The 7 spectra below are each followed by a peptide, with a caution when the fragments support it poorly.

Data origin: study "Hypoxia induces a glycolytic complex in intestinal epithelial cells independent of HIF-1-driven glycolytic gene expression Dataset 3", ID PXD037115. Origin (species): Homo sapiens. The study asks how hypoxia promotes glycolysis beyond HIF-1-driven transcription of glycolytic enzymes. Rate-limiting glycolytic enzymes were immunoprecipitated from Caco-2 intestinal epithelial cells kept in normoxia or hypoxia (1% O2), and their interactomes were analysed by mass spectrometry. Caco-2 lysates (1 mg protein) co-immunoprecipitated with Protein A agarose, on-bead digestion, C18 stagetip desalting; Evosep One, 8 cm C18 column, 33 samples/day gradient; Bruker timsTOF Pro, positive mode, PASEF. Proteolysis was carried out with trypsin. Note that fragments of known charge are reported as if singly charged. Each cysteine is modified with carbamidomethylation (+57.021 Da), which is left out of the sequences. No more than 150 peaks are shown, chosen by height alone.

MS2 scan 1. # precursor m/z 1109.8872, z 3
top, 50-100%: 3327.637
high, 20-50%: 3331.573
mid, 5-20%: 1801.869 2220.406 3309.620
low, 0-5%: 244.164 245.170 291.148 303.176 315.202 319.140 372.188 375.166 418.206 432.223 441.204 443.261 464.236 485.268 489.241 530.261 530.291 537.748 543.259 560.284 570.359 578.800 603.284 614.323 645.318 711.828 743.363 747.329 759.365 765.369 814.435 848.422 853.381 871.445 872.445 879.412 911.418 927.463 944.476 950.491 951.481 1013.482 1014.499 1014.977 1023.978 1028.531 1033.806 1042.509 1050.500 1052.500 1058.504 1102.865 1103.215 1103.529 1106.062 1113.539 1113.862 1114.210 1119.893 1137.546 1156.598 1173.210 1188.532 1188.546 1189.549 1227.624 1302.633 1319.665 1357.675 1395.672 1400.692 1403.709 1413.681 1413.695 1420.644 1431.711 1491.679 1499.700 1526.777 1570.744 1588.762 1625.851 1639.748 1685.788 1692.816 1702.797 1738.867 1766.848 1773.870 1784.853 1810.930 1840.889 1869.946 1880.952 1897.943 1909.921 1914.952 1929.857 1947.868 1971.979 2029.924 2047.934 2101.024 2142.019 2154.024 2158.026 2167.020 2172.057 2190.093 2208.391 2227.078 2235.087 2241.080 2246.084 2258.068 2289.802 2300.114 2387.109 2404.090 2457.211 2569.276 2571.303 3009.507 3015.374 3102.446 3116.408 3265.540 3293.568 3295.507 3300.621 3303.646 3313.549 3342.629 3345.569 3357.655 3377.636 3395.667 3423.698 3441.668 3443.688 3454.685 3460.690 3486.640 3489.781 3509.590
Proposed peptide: NGFIQSLKDDPSQSANVLGEAQK(+27.99)LNDSQAPK (toss-up)
Peak assignments: 3327.637 -> precursor+, 1801.869 -> b17+, 1914.952 -> b18+, 759.365 -> y7+, 1702.797 -> b16+, 1526.777 -> y14+, 872.445 -> y8+, 2101.024 -> b20+, 2172.057 -> b21+, 645.318 -> y6+, 315.202 -> y3+, 1413.695 -> y13+, 244.164 -> y2+, 1784.853 -> b17-NH3+, 1971.979 -> b19+, 2300.114 -> b22+, 1028.531 -> y9+, 530.291 -> y5+, 1897.943 -> y18+, 1302.633 -> b12+, 1227.624 -> y11+, 560.284 -> b5+, 1156.598 -> y10+, 432.223 -> b4+, 319.140 -> b3+, 1570.744 -> b15-H2O+, 443.261 -> y4+, 1625.851 -> y15+, 578.800 -> y10++, 614.323 -> y11++, 1499.700 -> b14-H2O+, 1588.762 -> b15+, 2154.024 -> b21-H2O+, 743.363 -> b7-NH3+, 1685.788 -> b16-NH3+, 3009.507 -> y28+, 1773.870 -> a17+, 543.259 -> b5-NH3+, 2569.276 -> b24+, 245.170 -> y2+ isotope, 291.148 -> a3+, 1042.509 -> b20-NH3++, 1810.930 -> y17+, 1395.672 -> y13-H2O+

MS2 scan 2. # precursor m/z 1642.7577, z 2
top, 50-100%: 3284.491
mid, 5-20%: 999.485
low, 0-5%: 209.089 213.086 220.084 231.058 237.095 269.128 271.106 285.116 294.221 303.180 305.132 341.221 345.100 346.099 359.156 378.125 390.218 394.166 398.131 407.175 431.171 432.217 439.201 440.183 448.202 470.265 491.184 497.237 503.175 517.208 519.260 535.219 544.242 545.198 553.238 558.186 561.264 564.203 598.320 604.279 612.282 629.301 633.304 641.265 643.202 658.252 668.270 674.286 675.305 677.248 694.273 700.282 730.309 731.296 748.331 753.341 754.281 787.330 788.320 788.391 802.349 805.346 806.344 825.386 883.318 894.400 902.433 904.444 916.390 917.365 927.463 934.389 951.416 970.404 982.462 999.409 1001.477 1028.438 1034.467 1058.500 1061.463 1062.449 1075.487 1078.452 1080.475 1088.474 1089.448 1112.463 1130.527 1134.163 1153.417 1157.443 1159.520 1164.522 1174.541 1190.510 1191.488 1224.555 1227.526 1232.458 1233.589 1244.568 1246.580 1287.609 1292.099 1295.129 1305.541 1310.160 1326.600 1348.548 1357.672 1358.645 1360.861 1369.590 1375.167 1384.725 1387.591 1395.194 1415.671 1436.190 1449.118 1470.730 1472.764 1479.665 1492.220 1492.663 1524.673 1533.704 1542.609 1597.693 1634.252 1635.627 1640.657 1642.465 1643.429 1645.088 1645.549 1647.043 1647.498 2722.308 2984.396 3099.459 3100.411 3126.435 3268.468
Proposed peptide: ADNN(+0.98)FNKEQQNAFYEILNMPNLNEEQR (toss-up); else ADNNFN(+0.98)KEQQNAFYEILNMPNLNEEQR (long shot); else ADN(+0.98)NFNKEQQNAFYEILNMPNLNEEQR (long shot)
The fragments leave the site open.
Peak assignments, assuming the first: 3284.491 -> precursor+, 999.485 -> y8+, 934.389 -> b8+, 432.217 -> y3+, 1130.527 -> y9+, 675.305 -> y5+, 303.180 -> y2+, 788.391 -> y6+, 2984.396 -> y24+, 1062.449 -> b9+, 561.264 -> y4+, 1244.568 -> y10+, 982.462 -> y8-NH3+, 545.198 -> b5-H2O+, 677.248 -> b6+, 788.320 -> b7-NH3+, 805.346 -> b7+, 544.242 -> y4-NH3+, 916.390 -> b8-H2O+, 917.365 -> b8-NH3+, 398.131 -> b4-H2O+, 902.433 -> y7+, 1190.510 -> b10+, 787.330 -> b7-H2O+, 519.260 -> internal FNKE, 341.221 -> internal ILN, 2722.308 -> y22+, 1470.730 -> y12+, 440.183 -> internal FYE, 1634.252 -> precursor-NH3++, 1227.526 -> y10-NH3+

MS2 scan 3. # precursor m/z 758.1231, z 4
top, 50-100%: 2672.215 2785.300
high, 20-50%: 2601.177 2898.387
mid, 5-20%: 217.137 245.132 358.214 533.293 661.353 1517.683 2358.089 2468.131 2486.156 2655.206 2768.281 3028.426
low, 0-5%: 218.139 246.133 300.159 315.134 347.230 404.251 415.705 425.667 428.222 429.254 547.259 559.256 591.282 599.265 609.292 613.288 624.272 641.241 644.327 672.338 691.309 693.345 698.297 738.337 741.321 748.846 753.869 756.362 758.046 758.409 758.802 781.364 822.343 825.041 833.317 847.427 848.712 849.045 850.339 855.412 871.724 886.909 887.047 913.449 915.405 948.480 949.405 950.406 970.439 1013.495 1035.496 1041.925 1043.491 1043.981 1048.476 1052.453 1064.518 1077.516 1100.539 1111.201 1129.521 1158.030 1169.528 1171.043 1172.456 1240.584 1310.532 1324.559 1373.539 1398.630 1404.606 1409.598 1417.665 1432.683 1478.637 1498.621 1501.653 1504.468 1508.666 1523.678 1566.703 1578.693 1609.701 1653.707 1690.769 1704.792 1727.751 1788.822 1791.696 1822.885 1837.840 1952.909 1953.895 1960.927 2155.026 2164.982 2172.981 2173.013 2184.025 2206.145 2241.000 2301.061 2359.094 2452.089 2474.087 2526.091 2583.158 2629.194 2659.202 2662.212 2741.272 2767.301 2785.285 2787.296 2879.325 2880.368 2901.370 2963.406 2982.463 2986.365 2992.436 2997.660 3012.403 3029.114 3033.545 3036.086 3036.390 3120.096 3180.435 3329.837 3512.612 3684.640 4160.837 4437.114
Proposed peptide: MLLADQGQSWKEEVVTVETWQEGSLK and a potassium ion in place of a proton (+37.956 Da), position not fixed by the fragments (very likely)
Peak assignments: 2785.300 -> y24+, 2672.215 -> y23+, 2601.177 -> y22+, 2898.387 -> y25+, 2768.281 -> y24-NH3+, 2486.156 -> y21+, 2655.206 -> y23-NH3+, 245.132 -> b2+, 217.137 -> a2+, 2468.131 -> y21-H2O+, 661.353 -> y6+, 358.214 -> b3+, 2358.089 -> y20+, 533.293 -> y5+, 2583.158 -> y22-H2O+, 847.427 -> y7+, 948.480 -> y8+, 404.251 -> y4+, 2880.368 -> y25-H2O+, 644.327 -> y6-NH3+, 2173.013 -> y18+, 1952.909 -> b17+, 429.254 -> b4+, 2359.094 -> y20+ isotope, 2164.982 -> b19-H2O+, 218.139 -> a2+ isotope, 1077.516 -> y9+, 1043.491 -> y17++, 2155.026 -> y18-H2O+, 415.705 -> y7-NH3++, 2301.061 -> y19+, 672.338 -> b6+, 347.230 -> y3+, 1171.043 -> y20-NH3++, 246.133 -> b2+ isotope, 2767.301 -> y24-H2O+

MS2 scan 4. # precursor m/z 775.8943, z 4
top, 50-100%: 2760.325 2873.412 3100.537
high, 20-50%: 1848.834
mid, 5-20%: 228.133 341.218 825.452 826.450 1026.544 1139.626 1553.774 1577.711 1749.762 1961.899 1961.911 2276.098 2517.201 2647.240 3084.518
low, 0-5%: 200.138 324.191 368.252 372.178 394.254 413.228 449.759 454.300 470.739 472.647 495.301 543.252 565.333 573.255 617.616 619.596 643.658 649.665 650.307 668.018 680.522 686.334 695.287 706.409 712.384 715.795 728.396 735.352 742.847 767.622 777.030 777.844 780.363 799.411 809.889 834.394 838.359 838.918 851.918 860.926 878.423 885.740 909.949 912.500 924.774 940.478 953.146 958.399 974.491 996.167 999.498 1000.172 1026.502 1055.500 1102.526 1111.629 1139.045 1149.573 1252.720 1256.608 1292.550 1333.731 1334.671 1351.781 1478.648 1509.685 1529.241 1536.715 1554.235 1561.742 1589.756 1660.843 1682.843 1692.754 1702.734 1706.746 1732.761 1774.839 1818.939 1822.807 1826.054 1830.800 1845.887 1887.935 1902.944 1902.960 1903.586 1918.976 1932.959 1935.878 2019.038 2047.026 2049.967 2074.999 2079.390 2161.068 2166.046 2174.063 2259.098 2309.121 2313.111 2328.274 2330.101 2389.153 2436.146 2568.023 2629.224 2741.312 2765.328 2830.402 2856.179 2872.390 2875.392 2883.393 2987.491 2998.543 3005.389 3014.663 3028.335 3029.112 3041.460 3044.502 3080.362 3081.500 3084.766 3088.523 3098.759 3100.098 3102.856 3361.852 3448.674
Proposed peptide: NIILEEGKEILVGDVGQTVDDPYATFVK, carrying a potassium ion in place of a proton (+37.956 Da) at an undetermined site (very likely)
Peak assignments: 2873.412 -> y26+, 3100.537 -> precursor+, 2760.325 -> y25+, 1848.834 -> y17+, 1749.762 -> y16+, 2647.240 -> y24+, 825.452 -> y7+, 1961.911 -> y18+, 2276.098 -> b21+, 228.133 -> b2+, 341.218 -> b3+, 1026.544 -> b9+, 1577.711 -> y14+, 826.450 -> y7+ isotope, 1139.626 -> b10+, 1252.720 -> b11+, 200.138 -> a2+, 728.396 -> y6+, 2629.224 -> y24-H2O+, 2161.068 -> b20+, 1478.648 -> y13+, 1692.754 -> y15+, 1351.781 -> b12+, 2389.153 -> y22+, 1111.629 -> a10+, 413.228 -> y7++, 454.300 -> b4+, 2074.999 -> y19+, 565.333 -> y5+, 470.739 -> y8++, 940.478 -> y8+, 838.359 -> y15-NH3++, 712.384 -> b6+, 324.191 -> b3-NH3+, 1102.526 -> y20++, 780.363 -> y14-H2O++, 372.178 -> internal LEE, 996.167 -> y27+++

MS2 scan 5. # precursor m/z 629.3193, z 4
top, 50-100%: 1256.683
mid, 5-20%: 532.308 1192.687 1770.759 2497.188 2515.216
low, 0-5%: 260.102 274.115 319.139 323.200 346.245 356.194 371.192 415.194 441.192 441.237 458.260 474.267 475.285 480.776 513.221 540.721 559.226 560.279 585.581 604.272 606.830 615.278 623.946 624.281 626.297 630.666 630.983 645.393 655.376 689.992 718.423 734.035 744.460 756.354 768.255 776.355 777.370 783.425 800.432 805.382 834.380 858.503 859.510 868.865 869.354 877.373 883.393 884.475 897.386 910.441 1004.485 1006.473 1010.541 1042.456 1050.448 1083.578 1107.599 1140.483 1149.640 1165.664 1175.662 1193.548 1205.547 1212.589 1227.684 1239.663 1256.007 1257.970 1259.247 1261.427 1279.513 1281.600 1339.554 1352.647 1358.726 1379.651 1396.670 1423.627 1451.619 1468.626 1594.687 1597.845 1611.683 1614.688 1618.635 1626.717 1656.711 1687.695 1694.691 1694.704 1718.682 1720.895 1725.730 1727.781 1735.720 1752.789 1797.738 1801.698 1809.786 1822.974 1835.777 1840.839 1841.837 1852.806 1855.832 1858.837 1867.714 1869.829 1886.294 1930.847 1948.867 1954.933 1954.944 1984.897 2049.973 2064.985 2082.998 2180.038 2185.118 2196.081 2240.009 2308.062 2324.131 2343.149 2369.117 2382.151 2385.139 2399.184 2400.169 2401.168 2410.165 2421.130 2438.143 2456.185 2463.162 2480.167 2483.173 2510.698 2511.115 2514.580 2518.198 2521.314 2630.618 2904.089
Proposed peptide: NGFIQSLKDDPSQSTNVLGEAKK plus a potassium ion in place of a proton (+37.956 Da), site not determined (toss-up)
Peak assignments: 532.308 -> y5+, 1770.759 -> b16+, 645.393 -> y6+, 2400.169 -> y22+, 2196.081 -> y20+, 2343.149 -> y21+, 2082.998 -> y19+, 1869.829 -> b17+, 1954.933 -> y18+, 475.285 -> y4+, 1656.711 -> b15+, 319.139 -> b3+, 346.245 -> y3+, 1841.837 -> a17+, 2382.151 -> y22-H2O+, 1358.726 -> y13+, 744.460 -> y7+, 1451.619 -> b13-NH3+, 2064.985 -> y19-H2O+, 2401.168 -> y22+ isotope, 1852.806 -> b17-NH3+, 1626.717 -> y15+, 2240.009 -> b21+, 415.194 -> b4-NH3+, 371.192 -> internal LGEA, 560.279 -> b5+, 756.354 -> y14++, 877.373 -> b16-NH3++, 858.503 -> y8+, 458.260 -> y4-NH3+, 323.200 -> y6++

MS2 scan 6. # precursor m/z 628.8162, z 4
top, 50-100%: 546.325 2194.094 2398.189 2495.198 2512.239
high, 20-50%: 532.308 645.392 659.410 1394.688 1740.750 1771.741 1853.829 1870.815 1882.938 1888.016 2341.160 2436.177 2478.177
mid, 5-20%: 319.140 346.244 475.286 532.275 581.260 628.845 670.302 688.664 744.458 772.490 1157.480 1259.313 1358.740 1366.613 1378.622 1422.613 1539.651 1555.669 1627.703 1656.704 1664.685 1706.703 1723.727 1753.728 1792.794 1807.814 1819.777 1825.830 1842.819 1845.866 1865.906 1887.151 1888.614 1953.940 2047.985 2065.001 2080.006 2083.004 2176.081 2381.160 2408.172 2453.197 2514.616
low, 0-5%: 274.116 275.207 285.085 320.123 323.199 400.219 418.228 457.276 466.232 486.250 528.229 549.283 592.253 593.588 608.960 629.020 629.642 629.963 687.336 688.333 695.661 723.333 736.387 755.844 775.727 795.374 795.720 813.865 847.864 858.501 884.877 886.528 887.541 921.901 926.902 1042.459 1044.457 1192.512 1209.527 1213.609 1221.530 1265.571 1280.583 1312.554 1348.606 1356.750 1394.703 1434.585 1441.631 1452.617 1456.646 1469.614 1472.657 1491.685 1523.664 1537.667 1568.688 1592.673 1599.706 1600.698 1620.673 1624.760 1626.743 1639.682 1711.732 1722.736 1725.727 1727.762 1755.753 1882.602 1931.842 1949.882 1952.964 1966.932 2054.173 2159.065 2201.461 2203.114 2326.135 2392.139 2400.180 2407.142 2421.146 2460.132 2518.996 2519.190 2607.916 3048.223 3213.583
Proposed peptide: NGFIQSLKDDPSQSANLLAEAKK, carrying a potassium ion in place of a proton (+37.956 Da) at an undetermined site (very likely)
Peak assignments: 2512.239 -> precursor+, 546.325 -> y5+, 2398.189 -> y22+, 2194.094 -> y20+, 1740.750 -> b16+, 659.410 -> y6+, 1853.829 -> b17+, 2341.160 -> y21+, 475.286 -> y4+, 1825.830 -> a17+, 1865.906 -> y17+, 1723.727 -> b16-NH3+, 2176.081 -> y20-H2O+, 346.244 -> y3+, 772.490 -> y7+, 1555.669 -> b14+, 319.140 -> b3+, 2381.160 -> y22-NH3+, 1356.750 -> y13+, 1624.760 -> y15+, 1626.743 -> b15+, 1537.667 -> b14-H2O+, 1722.736 -> b16-H2O+, 275.207 -> y2+, 457.276 -> y4-H2O+, 1966.932 -> b18+, 1949.882 -> b18-NH3+, 400.219 -> internal AEAK, 886.528 -> y8+, 813.865 -> b15++, 736.387 -> y14++, 549.283 -> y20++++, 1952.964 -> y18+

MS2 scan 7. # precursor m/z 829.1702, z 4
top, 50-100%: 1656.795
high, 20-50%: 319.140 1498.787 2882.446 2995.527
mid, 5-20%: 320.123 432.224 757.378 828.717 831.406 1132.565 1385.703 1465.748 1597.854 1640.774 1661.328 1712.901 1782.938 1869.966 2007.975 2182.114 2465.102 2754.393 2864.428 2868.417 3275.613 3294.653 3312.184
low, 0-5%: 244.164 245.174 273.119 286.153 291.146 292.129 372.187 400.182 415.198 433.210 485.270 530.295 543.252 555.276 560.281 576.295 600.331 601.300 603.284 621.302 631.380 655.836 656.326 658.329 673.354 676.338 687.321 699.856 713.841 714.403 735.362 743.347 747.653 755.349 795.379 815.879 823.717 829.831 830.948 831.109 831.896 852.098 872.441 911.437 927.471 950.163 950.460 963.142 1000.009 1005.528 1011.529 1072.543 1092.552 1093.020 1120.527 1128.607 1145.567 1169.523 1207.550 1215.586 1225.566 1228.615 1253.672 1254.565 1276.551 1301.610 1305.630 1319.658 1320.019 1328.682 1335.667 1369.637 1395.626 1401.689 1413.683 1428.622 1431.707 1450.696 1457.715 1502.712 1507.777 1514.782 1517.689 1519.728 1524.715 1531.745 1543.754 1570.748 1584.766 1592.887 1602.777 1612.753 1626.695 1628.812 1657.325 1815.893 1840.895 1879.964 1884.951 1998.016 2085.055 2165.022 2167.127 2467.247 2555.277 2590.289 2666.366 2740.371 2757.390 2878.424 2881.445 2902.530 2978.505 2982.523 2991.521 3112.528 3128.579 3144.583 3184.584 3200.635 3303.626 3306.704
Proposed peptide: NGFIQSLKDD(+14.02)PSQSANVLGEAQKLNDSQAPK (long shot); else NGFIQSLKD(+14.02)DPSQSANVLGEAQKLNDSQAPK (long shot); else NGFIQSLK(+14.02)DDPSQSANVLGEAQKLNDSQAPK (long shot)
The fragments leave the site open.
Peak assignments, assuming the first: 2995.527 -> y28+, 1498.787 -> y14+, 319.140 -> b3+, 2882.446 -> y27+, 2182.114 -> y21+, 2864.428 -> y27-H2O+, 1385.703 -> y13+, 2754.393 -> y26+, 1869.966 -> y18+, 432.224 -> b4+, 1782.938 -> y17+, 1132.565 -> b10+, 1597.854 -> y15+, 1602.777 -> b15+, 2978.505 -> y28-NH3+, 530.295 -> y5+, 872.441 -> y8+, 372.187 -> internal SANV, 560.281 -> b5+, 1531.745 -> b14+, 1128.607 -> y10+, 656.326 -> y12-NH3++, 291.146 -> a3+, 1815.893 -> b17+, 1584.766 -> b15-H2O+, 273.119 -> internal SAN, 600.331 -> y11++, 415.198 -> b4-NH3+, 2085.055 -> y20+, 400.182 -> internal PSQS, 1998.016 -> y19+, 655.836 -> y12-H2O++, 543.252 -> b5-NH3+, 244.164 -> y2+, 1328.682 -> y12+, 852.098 -> y24+++